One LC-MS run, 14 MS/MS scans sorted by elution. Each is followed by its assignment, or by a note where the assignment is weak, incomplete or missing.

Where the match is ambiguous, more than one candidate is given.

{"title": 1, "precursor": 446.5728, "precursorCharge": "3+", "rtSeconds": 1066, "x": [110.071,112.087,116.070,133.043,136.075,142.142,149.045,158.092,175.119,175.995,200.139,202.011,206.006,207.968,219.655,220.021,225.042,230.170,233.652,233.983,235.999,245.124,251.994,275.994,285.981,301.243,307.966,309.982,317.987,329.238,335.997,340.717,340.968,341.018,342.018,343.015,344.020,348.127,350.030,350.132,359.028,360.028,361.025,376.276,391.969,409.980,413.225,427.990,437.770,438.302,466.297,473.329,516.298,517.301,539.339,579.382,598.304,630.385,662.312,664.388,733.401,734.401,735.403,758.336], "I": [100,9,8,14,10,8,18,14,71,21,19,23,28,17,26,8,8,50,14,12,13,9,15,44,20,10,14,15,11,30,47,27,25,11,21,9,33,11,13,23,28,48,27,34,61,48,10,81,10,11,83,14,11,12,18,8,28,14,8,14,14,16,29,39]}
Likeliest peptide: (+229.16)-VHIC(+57.02)GQTHR selected as M+1
Probability: 90%
Precursor neutral mass: 1336.697 Da (M+1 peak)
Fragment matches: 175.119 -> y1 +R, 413.225 -> y3 +TH, 598.304 -> y5 +GQ, 758.336 -> y6 +C(+57.02), 329.238 -> b1 +(+229.16)-V, 466.297 -> b2 +H, 233.652 -> b2++, 579.382 -> b3 +I, 158.092 -> y1-NH3, 301.243 -> a1, 438.302 -> a2, 110.071 -> immonium H, 112.087 -> immonium R-NH3, 133.043 -> immonium C(cam), 230.170 -> whole tag

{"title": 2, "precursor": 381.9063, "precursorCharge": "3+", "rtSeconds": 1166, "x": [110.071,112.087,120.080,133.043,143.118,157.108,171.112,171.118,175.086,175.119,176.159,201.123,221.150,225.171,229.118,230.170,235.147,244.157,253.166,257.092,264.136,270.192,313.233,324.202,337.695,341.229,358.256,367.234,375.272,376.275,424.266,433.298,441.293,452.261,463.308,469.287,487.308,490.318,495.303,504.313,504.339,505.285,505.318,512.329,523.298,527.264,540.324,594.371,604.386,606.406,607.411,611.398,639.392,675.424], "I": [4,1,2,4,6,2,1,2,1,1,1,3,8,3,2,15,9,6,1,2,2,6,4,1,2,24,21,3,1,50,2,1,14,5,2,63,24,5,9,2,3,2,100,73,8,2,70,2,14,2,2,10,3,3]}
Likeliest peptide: RIAQAVEK(+229.16)
Probability: 99%
Precursor mass error: -0.3 ppm; Precursor neutral mass: 1142.697 Da
Fragment matches: 376.275 -> y1 +K(+229.16), 505.318 -> y2 +E, 253.166 -> y2++, 604.386 -> y3 +V, 675.424 -> y4 +A, 270.192 -> b2 +RI, 341.229 -> b3 +A, 171.118 -> b3++, 469.287 -> b4 +Q, 235.147 -> b4++, 540.324 -> b5 +A, 639.392 -> b6 +V, 487.308 -> y2-H2O, 244.157 -> y2-H2O++, 324.202 -> b3-NH3, 452.261 -> b4-NH3, 523.298 -> b5-NH3, 313.233 -> a3, 441.293 -> a4, 512.329 -> a5, 611.398 -> a6, 143.118 -> int(AV-CO), 171.112 -> int(AV), 201.123 -> int(VE-CO), 229.118 -> int(VE), 112.087 -> immonium R-NH3, 230.170 -> whole tag

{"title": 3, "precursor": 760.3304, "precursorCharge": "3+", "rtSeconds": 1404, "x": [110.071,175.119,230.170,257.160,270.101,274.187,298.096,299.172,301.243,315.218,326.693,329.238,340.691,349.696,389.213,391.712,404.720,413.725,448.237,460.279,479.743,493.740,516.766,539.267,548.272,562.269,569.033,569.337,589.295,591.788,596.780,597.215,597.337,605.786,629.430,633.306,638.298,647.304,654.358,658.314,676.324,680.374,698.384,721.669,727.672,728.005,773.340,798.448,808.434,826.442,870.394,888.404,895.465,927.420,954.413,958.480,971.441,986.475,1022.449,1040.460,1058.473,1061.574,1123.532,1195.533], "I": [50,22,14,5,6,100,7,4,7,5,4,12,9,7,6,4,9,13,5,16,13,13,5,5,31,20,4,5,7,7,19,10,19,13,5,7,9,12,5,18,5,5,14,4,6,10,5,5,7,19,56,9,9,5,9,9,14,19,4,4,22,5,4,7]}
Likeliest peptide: (+229.16)-VMHTQC(+57.02)HST(+79.97)PDSAEDVR
Probability: 90%
Could also be: (+229.16)-VMHTQC(+57.02)HSTPDS(+79.97)AEDVR - 10%
The fragments leave the site open.
Precursor mass error: -0.7 ppm; Precursor neutral mass: 2277.969 Da
Fragment matches under the best match: 175.119 -> y1 +R, 274.187 -> y2 +V, 389.213 -> y3 +D, 589.295 -> y5 +AE, 676.324 -> y6 +S, 888.404 -> y8 +PD, 329.238 -> b1 +(+229.16)-V, 460.279 -> b2 +M, 597.337 -> b3 +H, 299.172 -> b3++, 698.384 -> b4 +T, 349.696 -> b4++, 826.442 -> b5 +Q, 413.725 -> b5++, 986.475 -> b6 +C(+57.02), 493.740 -> b6++, 1123.532 -> b7 +H, 562.269 -> b7++, 605.786 -> b8++ +S, 257.160 -> y2-NH3, 658.314 -> y6-H2O, 773.340 -> y7-H2O, 870.394 -> y8-H2O, 971.441 -> y9-H3PO4, 1058.473 -> y10-H3PO4, 1195.533 -> y11-H3PO4, 680.374 -> b4-H2O, 340.691 -> b4-H2O++, 808.434 -> b5-H2O, 404.720 -> b5-H2O++, 596.780 -> b8-H2O++, 647.304 -> b9-H3PO4++, 954.413 -> b15-H3PO4++, 301.243 -> a1, 569.337 -> a3, 798.448 -> a5, 958.480 -> a6, 727.672 -> precursor-H3PO4+++, 270.101 -> int(C(+57.02)H-CO), 298.096 -> int(C(+57.02)H), 110.071 -> immonium H, 230.170 -> whole tag, 728.005 -> precursor-H3PO4+++ M+1

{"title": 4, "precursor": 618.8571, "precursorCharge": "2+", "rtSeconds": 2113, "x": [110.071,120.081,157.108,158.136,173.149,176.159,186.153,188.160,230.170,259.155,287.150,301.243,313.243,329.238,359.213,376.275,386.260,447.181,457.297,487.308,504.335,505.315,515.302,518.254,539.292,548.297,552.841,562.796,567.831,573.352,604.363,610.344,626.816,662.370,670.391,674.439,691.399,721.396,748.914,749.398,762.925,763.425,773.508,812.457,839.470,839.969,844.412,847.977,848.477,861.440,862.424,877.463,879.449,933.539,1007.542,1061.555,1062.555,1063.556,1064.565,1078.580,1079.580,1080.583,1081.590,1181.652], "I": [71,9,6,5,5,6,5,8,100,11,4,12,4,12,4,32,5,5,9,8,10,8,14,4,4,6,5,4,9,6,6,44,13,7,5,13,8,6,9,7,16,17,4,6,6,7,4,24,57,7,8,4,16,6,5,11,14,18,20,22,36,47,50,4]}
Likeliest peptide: RFC(+57.02)VGLQK(+229.16)
Probability: 90%
Precursor mass error: -1.2 ppm; Precursor neutral mass: 1235.700 Da
Fragment matches: 376.275 -> y1 +K(+229.16), 504.335 -> y2 +Q, 674.439 -> y4 +GL, 773.508 -> y5 +V, 933.539 -> y6 +C(+57.02), 861.440 -> b7, 487.308 -> y2-NH3, 287.150 -> b2-NH3, 447.181 -> b3-NH3, 844.412 -> b7-NH3, 610.344 -> precursor-NH3++, 120.081 -> immonium F, 230.170 -> whole tag

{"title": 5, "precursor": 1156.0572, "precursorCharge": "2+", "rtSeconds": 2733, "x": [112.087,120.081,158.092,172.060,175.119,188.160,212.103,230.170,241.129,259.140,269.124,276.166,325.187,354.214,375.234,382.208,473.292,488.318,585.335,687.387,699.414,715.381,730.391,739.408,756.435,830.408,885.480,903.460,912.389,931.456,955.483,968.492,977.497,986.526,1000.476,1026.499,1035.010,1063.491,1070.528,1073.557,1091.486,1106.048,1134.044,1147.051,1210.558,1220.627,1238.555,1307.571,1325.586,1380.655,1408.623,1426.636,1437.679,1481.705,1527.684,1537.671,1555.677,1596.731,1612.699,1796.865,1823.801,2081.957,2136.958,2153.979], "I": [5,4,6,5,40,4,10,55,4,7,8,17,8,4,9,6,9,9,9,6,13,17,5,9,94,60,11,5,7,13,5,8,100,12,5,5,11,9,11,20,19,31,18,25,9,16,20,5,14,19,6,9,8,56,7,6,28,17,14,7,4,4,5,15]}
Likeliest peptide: (+229.16)-AADK(+100.02)DTC(+57.02)FSTEGPNLVTR
Probability: 90%
Precursor mass error: -0.1 ppm; Precursor neutral mass: 2310.100 Da
Fragment matches: 175.119 -> y1 +R, 276.166 -> y2 +T, 375.234 -> y3 +V, 488.318 -> y4 +L, 699.414 -> y6 +PN, 756.435 -> y7 +G, 885.480 -> y8 +E, 986.526 -> y9 +T, 1073.557 -> y10 +S, 1220.627 -> y11 +F, 1380.655 -> y12 +C(+57.02), 1481.705 -> y13 +T, 1596.731 -> y14 +D, 715.381 -> b4, 830.408 -> b5 +D, 931.456 -> b6 +T, 1091.486 -> b7 +C(+57.02), 1238.555 -> b8 +F, 1325.586 -> b9 +S, 1426.636 -> b10 +T, 1555.677 -> b11 +E, 1612.699 -> b12 +G, 1823.801 -> b14 +PN, 158.092 -> y1-NH3, 259.140 -> y2-NH3, 585.335 -> y5-NH3, 739.408 -> y7-NH3, 1307.571 -> b9-H2O, 1408.623 -> b10-H2O, 1537.671 -> b11-H2O, 687.387 -> a4, 903.460 -> a6, 1063.491 -> a7, 1210.558 -> a8, 1527.684 -> a11, 1147.051 -> precursor-H2O++, 212.103 -> int(PN), 269.124 -> int(GPN), 325.187 -> int(PNL), 382.208 -> int(GPNL), 112.087 -> immonium R-NH3, 120.081 -> immonium F, 230.170 -> whole tag

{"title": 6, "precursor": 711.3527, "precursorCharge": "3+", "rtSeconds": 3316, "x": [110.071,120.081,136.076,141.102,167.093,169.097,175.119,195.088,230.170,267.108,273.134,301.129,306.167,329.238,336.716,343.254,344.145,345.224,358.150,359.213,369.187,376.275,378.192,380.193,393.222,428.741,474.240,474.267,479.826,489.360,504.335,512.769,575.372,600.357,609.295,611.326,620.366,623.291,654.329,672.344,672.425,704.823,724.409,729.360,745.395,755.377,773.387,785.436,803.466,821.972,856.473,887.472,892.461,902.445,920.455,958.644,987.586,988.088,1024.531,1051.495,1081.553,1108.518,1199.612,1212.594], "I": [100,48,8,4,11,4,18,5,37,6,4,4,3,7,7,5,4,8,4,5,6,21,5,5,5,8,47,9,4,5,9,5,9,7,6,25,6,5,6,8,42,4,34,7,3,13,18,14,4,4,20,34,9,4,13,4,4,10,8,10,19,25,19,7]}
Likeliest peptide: (+229.16)-EN(+0.98)PTTFMGHYLHEVAR
Probability: 99%
Precursor mass error: +0.1 ppm; Precursor neutral mass: 2131.036 Da
Fragment matches: 175.119 -> y1 +R, 345.224 -> y3 +VA, 474.267 -> y4 +E, 611.326 -> y5 +H, 306.167 -> y5++, 724.409 -> y6 +L, 887.472 -> y7 +Y, 1024.531 -> y8 +H, 512.769 -> y8++, 1081.553 -> y9 +G, 1212.594 -> y10 +M, 359.213 -> b1 +(+229.16)-E, 474.240 -> b2 +N(+0.98), 672.344 -> b4 +PT, 773.387 -> b5 +T, 920.455 -> b6 +F, 1051.495 -> b7 +M, 1108.518 -> b8 +G, 623.291 -> b9++ +H, 704.823 -> b10++ +Y, 654.329 -> b4-H2O, 755.377 -> b5-H2O, 902.445 -> b6-H2O, 745.395 -> a5, 892.461 -> a6, 167.093 -> int(GH-CO), 195.088 -> int(GH), 267.108 -> int(HE), 273.134 -> int(HY-CO), 301.129 -> int(HY), 358.150 -> int(GHY), 380.193 -> int(LHE), 110.071 -> immonium H, 120.081 -> immonium F, 136.076 -> immonium Y, 230.170 -> whole tag

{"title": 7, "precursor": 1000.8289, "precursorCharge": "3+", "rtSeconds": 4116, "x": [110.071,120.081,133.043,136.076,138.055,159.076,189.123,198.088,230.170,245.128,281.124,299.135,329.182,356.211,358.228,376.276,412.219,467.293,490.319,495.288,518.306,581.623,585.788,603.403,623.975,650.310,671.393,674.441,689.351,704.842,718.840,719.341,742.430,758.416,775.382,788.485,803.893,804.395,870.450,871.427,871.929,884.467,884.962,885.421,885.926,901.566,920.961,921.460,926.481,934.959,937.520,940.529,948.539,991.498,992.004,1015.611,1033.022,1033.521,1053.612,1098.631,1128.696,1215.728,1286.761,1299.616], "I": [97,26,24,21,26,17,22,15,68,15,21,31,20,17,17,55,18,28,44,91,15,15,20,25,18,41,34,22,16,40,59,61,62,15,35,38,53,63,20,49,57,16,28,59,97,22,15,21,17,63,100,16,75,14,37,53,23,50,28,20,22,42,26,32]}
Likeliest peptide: (+229.16)-AGHPFMWNEHLGYVLTC(+57.02)PSNLGTGL
Probability: 99%
Precursor mass error: +0.8 ppm; Precursor neutral mass: 2999.465 Da
Fragment matches: 189.123 -> y2 +GL, 358.228 -> b2 +(+229.16)-AG, 495.288 -> b3 +H, 870.450 -> b6 +PFM, 585.788 -> b8++ +WN, 1299.616 -> b9 +E, 650.310 -> b9++, 718.840 -> b10++ +H, 775.382 -> b11++ +L, 803.893 -> b12++ +G, 885.421 -> b13++ +Y, 934.959 -> b14++ +V, 991.498 -> b15++ +L, 329.182 -> y4-H2O, 1033.022 -> b16-H2O++, 467.293 -> a3, 281.124 -> int(PSN-H2O), 299.135 -> int(PSN), 412.219 -> int(PSNL), 110.071 -> immonium H, 120.081 -> immonium F, 133.043 -> immonium C(cam), 136.076 -> immonium Y, 230.170 -> whole tag, 719.341 -> b10++ M+1, 804.395 -> b12++ M+1, 885.926 -> b13++ M+1, 1033.521 -> b16-H2O++ M+1

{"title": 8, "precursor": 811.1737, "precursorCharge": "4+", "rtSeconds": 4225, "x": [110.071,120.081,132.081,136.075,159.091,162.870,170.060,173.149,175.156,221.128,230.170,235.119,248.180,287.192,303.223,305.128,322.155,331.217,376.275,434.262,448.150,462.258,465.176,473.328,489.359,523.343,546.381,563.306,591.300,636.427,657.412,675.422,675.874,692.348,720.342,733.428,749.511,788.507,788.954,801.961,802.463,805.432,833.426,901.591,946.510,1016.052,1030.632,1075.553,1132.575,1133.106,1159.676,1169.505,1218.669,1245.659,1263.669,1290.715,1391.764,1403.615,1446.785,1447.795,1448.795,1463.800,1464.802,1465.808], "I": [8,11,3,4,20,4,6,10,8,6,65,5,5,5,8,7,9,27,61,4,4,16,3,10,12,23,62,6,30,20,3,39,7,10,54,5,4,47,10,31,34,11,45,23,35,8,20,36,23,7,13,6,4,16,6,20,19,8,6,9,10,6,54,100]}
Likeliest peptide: WYDVQSVVPHPGSRPDSLEDDLILFK(+229.16)
Probability: 90%
Precursor mass error: -0.0 ppm; Precursor neutral mass: 3240.666 Da
Fragment matches: 376.275 -> y1 +K(+229.16), 523.343 -> y2 +F, 636.427 -> y3 +L, 749.511 -> y4 +I, 1016.052 -> y16++, 1133.106 -> y18++ +PH, 465.176 -> b3 +WYD, 322.155 -> a2, 110.071 -> immonium H, 120.081 -> immonium F, 136.075 -> immonium Y, 159.091 -> immonium W, 230.170 -> whole tag

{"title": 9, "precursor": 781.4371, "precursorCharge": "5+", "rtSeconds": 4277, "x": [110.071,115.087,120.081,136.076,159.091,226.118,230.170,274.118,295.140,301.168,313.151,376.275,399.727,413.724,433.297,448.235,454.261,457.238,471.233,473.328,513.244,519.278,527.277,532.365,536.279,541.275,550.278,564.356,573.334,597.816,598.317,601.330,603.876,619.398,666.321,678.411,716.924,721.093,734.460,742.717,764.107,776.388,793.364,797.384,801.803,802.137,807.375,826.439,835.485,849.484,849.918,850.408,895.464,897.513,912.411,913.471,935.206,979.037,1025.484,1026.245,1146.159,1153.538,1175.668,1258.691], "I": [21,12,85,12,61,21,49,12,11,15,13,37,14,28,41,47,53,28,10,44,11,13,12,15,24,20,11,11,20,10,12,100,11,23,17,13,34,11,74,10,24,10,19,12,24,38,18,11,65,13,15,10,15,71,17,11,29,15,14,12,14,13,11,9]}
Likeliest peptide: (+229.16)-SHFPQSWLWTIEELK(+229.16)EPEK(+229.16)N(+0.98)GISTK(+229.16) selected as M+1
Probability: 80%
Could also be: other - 20%
Precursor neutral mass: 3902.149 Da (M+1 peak)
Fragment matches: 376.275 -> y1 +K(+229.16), 564.356 -> y3 +ST, 734.460 -> y5 +GI, 849.484 -> y6 +N(+0.98), 603.876 -> y7++ +K(+229.16), 716.924 -> y9++ +PE, 721.093 -> y13+++, 764.107 -> y14+++ +E, 801.803 -> y15+++ +I, 835.485 -> y16+++ +T, 897.513 -> y17+++ +W, 935.206 -> y18+++ +L, 1026.245 -> y20+++ +SW, 454.261 -> b2 +(+229.16)-SH, 601.330 -> b3 +F, 301.168 -> b3++, 826.439 -> b5 +PQ, 413.724 -> b5++, 913.471 -> b6 +S, 457.238 -> b6++, 550.278 -> b7++ +W, 895.464 -> b6-H2O, 448.235 -> b6-H2O++, 541.275 -> b7-H2O++, 597.816 -> b8-H2O++, 573.334 -> a3, 226.118 -> int(PQ), 274.118 -> int(SW), 295.140 -> int(PQS-H2O), 313.151 -> int(PQS), 110.071 -> immonium H, 120.081 -> immonium F, 159.091 -> immonium W, 230.170 -> whole tag, 598.317 -> b8-H2O++ M+1, 802.137 -> y15+++ M+1

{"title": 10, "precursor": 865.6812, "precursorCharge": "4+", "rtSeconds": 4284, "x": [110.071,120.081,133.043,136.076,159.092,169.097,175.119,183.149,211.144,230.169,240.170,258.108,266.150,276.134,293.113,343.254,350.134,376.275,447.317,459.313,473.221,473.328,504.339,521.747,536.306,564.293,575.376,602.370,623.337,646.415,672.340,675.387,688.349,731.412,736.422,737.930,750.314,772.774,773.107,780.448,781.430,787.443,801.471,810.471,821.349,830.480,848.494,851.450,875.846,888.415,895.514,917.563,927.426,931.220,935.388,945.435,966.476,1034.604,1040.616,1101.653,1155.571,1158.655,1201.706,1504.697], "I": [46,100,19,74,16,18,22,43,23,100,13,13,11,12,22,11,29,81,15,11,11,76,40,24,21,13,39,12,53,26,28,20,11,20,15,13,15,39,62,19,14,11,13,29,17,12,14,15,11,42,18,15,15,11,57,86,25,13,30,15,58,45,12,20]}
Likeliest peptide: TDTK(+229.16)PVQMMNLEATFC(+57.02)LGNIDDISC(+57.02)K(+229.16)
Probability: 90%
Precursor mass error: -0.1 ppm; Precursor neutral mass: 3458.696 Da
Fragment matches: 376.275 -> y1 +K(+229.16), 536.306 -> y2 +C(+57.02), 623.337 -> y3 +S, 736.422 -> y4 +I, 851.450 -> y5 +D, 966.476 -> y6 +D, 675.387 -> b4, 688.349 -> b10++, 120.081 -> immonium F, 133.043 -> immonium C(cam), 230.169 -> whole tag

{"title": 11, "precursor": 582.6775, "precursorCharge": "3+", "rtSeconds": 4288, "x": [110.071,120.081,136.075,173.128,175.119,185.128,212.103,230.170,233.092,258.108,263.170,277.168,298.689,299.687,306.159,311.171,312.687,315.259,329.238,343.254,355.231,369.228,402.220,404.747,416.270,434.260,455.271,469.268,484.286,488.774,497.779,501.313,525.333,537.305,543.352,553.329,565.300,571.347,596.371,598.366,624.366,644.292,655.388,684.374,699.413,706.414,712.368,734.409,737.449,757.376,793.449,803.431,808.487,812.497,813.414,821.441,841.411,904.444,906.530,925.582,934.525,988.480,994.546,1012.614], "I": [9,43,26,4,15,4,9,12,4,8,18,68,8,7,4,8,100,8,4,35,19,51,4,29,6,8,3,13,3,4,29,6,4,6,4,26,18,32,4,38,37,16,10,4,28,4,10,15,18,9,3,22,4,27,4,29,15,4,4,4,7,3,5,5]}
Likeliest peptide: (+229.16)-IPMYSIITPNVLR
Probability: 99%
Precursor mass error: -0.3 ppm; Precursor neutral mass: 1745.011 Da
Fragment matches: 175.119 -> y1 +R, 501.313 -> y4 +NVL, 598.366 -> y5 +P, 299.687 -> y5++, 699.413 -> y6 +T, 812.497 -> y7 +I, 925.582 -> y8 +I, 1012.614 -> y9 +S, 343.254 -> b1 +(+229.16)-I, 571.347 -> b3 +PM, 734.409 -> b4 +Y, 821.441 -> b5 +S, 934.525 -> b6 +I, 484.286 -> y4-NH3, 803.431 -> b5-H2O, 315.259 -> a1, 543.352 -> a3, 706.414 -> a4, 793.449 -> a5, 906.530 -> a6, 311.171 -> int(PNV), 136.075 -> immonium Y, 230.170 -> whole tag

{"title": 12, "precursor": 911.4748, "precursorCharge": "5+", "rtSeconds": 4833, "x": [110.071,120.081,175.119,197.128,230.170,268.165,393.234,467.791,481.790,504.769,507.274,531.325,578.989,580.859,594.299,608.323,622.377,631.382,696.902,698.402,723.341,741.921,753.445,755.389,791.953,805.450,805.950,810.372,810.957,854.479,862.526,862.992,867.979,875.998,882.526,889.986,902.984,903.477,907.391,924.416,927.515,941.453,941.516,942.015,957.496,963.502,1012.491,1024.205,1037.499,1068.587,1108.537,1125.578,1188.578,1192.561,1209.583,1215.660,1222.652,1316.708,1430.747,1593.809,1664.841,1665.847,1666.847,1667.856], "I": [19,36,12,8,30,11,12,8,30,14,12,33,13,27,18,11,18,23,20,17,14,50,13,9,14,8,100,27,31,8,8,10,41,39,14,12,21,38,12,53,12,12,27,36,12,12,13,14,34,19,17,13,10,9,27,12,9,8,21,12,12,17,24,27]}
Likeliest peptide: (+229.16)-RAALPSHVVTMLDNFPTNLHPMSQLSAAITALNSESNFAR selected as M+2
Probability: 95%
Precursor neutral mass: 4552.338 Da (M+2 peak)
Fragment matches: 175.119 -> y1 +R, 594.299 -> y5, 723.341 -> y6 +E, 810.372 -> y7 +S, 924.416 -> y8 +N, 1037.499 -> y9 +L, 1108.537 -> y10 +A, 1209.583 -> y11 +T, 481.790 -> b7++, 531.325 -> b8++ +V, 580.859 -> b9++ +V, 631.382 -> b10++ +T, 696.902 -> b11++ +M, 753.445 -> b12++ +L, 810.957 -> b13++ +D, 867.979 -> b14++ +N, 578.989 -> b14+++, 941.516 -> b15++ +F, 1222.652 -> b20++, 907.391 -> y8-NH3, 1192.561 -> y11-NH3, 622.377 -> b10-H2O++, 110.071 -> immonium H, 120.081 -> immonium F, 230.170 -> whole tag, 942.015 -> b15++ M+1

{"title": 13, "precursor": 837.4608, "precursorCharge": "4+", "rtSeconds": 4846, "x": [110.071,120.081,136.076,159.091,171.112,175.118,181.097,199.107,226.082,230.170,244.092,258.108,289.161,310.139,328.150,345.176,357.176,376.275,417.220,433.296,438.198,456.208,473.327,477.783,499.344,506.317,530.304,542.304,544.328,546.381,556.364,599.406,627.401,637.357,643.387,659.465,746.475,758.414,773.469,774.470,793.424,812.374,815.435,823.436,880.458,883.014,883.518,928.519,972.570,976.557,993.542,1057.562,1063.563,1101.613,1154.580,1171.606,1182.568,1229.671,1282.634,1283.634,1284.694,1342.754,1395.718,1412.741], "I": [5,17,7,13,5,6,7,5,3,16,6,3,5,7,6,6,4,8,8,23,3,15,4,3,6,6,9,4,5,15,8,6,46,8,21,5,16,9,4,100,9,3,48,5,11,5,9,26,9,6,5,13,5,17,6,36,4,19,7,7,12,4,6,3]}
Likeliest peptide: (+229.16)-YLMWGLSSDLWGEK(+229.16)PNTSYIIGK(+229.16) selected as M+1
Probability: 98%
Precursor neutral mass: 3345.814 Da (M+1 peak)
Fragment matches: 376.275 -> y1 +K(+229.16), 433.296 -> y2 +G, 546.381 -> y3 +I, 659.465 -> y4 +I, 883.014 -> y12++, 506.317 -> b2 +(+229.16)-YL, 637.357 -> b3 +M, 823.436 -> b4 +W, 880.458 -> b5 +G, 993.542 -> b6 +L, 1282.634 -> b9 +SSD, 1395.718 -> b10 +L, 136.076 -> immonium Y, 159.091 -> immonium W, 230.170 -> whole tag, 883.518 -> y12++ M+1, 1283.634 -> b9 M+1

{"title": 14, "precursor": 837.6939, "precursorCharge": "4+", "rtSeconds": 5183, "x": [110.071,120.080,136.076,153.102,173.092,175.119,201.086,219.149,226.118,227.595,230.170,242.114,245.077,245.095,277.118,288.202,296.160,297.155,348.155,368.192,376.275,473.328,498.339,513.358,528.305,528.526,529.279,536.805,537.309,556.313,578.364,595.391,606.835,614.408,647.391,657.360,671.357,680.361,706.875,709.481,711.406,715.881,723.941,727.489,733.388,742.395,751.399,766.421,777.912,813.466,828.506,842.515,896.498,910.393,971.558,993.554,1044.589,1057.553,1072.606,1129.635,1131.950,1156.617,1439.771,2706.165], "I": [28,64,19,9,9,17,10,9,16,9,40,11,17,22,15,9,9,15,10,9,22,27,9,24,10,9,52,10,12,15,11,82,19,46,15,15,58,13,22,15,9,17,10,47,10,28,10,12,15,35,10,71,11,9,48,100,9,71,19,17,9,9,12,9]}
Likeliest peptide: (+229.16)-AVLTIDETGTEAAAATVFEAVPM(+15.99)SMPPILR selected as M+1
Probability: 65%
Could also be: (+229.16)-AVLTIDETGTEAAAATVFEAVP(+15.99)MSMPPILR selected as M+1 - 20%
The fragments leave the site open.
Precursor neutral mass: 3346.746 Da (M+1 peak)
Fragment matches under the best match: 175.119 -> y1 +R, 288.202 -> y2 +L, 498.339 -> y4 +PI, 595.391 -> y5 +P, 813.466 -> y7 +SM, 1057.553 -> y9 +PM(+15.99), 529.279 -> y9++, 1156.617 -> y10 +V, 513.358 -> b3 +(+229.16)-AVL, 614.408 -> b4 +T, 727.489 -> b5 +I, 842.515 -> b6 +D, 971.558 -> b7 +E, 1072.606 -> b8 +T, 1129.635 -> b9 +G, 578.364 -> y5-NH3, 896.498 -> y8-CH4SO, 993.554 -> y9-CH4SO, 1439.771 -> y13-CH4SO, 709.481 -> b5-H2O, 173.092 -> int(AT), 201.086 -> int(EA), 245.077 -> int(DE), 245.095 -> int(PM(+15.99)), 277.118 -> int(FE), 348.155 -> int(FEA), 120.080 -> immonium F, 230.170 -> whole tag

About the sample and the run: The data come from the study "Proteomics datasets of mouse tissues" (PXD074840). This sample is of Mus musculus origin. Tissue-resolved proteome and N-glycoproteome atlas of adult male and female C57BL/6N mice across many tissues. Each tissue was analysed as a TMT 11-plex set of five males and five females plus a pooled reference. Sample conditions: strain: C57BL/6N; sex: male and female mixed in TMT set. Digestion protease: trypsin. The peptide ions were fragmented by HCD; the mass spectrometer was Orbitrap Exploris 240.